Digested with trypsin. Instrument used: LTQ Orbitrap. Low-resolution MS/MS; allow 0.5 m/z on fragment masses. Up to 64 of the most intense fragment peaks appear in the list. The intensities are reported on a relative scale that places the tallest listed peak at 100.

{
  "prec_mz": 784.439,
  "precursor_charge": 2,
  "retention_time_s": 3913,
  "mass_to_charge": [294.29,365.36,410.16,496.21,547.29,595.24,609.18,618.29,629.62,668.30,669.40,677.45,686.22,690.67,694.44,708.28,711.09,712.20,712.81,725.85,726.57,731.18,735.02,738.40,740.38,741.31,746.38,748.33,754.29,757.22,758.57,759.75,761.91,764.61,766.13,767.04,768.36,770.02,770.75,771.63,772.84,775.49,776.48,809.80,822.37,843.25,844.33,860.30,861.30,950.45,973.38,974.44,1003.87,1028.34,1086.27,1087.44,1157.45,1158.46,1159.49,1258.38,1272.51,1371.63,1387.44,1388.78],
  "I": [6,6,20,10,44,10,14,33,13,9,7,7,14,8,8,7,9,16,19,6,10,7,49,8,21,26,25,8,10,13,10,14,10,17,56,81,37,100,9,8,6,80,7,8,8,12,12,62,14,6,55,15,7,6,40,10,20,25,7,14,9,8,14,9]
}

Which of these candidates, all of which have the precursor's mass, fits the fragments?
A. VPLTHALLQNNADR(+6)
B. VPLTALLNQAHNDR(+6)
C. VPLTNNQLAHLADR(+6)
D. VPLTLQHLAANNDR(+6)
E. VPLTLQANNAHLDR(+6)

B; VPLTALLNQAHNDR(+6).

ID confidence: 99%
Ion assignments:
mz,ion
410.16,y3
547.29,y4
595.24,b6
618.29,y5
677.45,y12-18(2+)
694.44,b13(2+)
708.28,b7
725.85,y13-18(2+)
735.02,y13(2+)
746.38,y6
775.49,precursor-18(2+)
822.37,b8
843.25,y7-17
860.30,y7
861.30,y7+i
950.45,b9
973.38,y8
974.44,y8+i
1086.27,y9
1087.44,y9+i
1157.45,y10
1158.46,b11
1159.49,b11+i
1258.38,y11
1272.51,b12
1371.63,y12
1387.44,b13